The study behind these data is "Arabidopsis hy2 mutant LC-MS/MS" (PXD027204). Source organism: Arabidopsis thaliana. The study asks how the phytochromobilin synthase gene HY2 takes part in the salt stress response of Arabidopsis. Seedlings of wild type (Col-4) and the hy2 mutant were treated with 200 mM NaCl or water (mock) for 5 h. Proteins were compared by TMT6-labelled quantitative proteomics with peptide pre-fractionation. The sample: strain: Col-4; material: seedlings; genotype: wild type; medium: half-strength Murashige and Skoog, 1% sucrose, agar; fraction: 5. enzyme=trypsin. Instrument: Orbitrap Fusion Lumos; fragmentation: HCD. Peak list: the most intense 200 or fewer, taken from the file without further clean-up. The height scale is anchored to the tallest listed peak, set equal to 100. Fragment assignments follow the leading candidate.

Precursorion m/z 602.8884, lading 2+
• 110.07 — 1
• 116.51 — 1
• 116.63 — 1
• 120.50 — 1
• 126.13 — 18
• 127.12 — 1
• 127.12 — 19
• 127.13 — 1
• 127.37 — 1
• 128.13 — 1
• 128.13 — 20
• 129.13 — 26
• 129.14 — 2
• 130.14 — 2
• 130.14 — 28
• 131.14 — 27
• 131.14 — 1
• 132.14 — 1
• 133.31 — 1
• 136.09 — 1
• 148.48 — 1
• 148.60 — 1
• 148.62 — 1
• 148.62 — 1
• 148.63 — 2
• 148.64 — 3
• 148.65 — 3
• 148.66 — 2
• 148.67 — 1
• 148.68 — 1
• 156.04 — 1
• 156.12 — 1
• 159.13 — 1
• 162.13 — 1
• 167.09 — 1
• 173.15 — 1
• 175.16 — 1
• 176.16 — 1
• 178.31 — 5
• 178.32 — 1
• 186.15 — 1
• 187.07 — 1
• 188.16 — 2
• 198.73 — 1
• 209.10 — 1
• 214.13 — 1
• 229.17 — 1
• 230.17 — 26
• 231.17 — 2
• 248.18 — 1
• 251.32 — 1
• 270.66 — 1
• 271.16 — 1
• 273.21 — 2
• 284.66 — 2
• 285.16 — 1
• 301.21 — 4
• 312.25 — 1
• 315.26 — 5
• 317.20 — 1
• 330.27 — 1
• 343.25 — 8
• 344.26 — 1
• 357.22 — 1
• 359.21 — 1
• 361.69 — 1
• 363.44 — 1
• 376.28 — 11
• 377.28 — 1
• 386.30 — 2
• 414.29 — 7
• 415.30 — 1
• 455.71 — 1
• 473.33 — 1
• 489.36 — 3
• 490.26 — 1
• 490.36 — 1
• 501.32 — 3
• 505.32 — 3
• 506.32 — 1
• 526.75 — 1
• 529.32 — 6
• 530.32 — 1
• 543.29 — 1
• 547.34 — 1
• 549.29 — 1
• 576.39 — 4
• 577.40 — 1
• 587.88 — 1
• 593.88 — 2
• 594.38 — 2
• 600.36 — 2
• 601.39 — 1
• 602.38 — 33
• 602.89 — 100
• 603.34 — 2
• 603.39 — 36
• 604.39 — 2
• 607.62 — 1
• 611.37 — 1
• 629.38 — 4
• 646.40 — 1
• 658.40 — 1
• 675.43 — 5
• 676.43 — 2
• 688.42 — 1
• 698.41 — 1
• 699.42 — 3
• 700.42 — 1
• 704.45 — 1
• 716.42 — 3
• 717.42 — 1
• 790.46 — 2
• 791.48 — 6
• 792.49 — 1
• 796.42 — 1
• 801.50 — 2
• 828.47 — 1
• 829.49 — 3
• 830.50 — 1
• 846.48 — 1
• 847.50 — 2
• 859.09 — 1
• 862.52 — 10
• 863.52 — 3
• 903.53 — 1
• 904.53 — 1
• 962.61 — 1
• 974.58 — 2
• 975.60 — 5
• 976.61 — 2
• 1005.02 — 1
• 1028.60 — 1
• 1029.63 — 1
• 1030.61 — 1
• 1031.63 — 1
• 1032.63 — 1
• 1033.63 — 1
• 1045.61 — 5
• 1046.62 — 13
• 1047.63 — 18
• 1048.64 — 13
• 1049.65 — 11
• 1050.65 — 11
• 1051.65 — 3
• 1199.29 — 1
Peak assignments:
reporter ion 126.13
reporter ion 127.12
reporter ion 127.12
reporter ion 127.13
reporter ion 128.13
reporter ion 128.13
reporter ion 129.13
reporter ion 129.14
reporter ion 130.14
reporter ion 130.14
reporter ion 131.14
reporter ion 131.14
reporter ion+i 132.14
cleaved tag 230.17
cleaved tag+i 231.17
a1 315.26
b1 343.25
b1+i 344.26
y1 376.28
y1+i 377.28
a2 386.30
b2 414.29
b2+i 415.30
a3 473.33
y2 489.36
y2+i 490.36
b3 501.32
y3 576.39
y3+i 577.40
precursor-18^2 593.88
precursor-17^2 594.38
a4 601.39
precursor^2 602.89
precursor^2+i 603.39
b4-18 611.37
b4 629.38
a5 688.42
y4 704.45
b5 716.42
b5+i 717.42
y5 791.48
y5+i 792.49
a6 801.50
b6 829.49
b6+i 830.50
y6 862.52
y6+i 863.52
Rank 1: [TMT6plex]-LASQSLK[TMT6plex]
Certainty: 0.99
Modifications: a TMT 6/10/11-plex tag on the N-terminus and a TMT 6/10/11-plex tag on K7 | Calculated monoisotopic mass: 1203.7593 Da | Precursor error: +2.5 ppm | Matched intensity: 65% | Bonds covered: 6 of 6 | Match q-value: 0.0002